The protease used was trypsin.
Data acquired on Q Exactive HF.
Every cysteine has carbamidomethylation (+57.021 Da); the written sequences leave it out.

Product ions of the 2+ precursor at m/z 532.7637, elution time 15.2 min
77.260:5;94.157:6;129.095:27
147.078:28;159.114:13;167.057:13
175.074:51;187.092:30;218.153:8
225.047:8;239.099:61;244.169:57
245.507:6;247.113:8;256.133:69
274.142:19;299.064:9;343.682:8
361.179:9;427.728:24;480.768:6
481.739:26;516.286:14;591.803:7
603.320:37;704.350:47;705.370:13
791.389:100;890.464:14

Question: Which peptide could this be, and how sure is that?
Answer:
- SSVSTSGSGAPK [firm]

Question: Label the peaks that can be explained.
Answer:
mz,ion
147.078,a2
175.074,b2
244.169,y2
256.133,b3-18
274.142,b3
343.682,y8-18(2+)
361.179,b4
516.286,y6
603.320,y7
704.350,y8
791.389,y9
890.464,y10

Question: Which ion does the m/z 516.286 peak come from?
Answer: m/z 516.286 is labelled y6, which refers to the last 6 residues (GSGAPK), charge 1+.

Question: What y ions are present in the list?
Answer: y2, y6, y7, y8, y9 and y10.

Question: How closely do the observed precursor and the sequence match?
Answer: Referenced to the computed m/z of 532.7646, the error is -1.6 ppm.

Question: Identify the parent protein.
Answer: L-arabinose transport system permease protein AraH (araH, P0AE26), residues 2 to 13.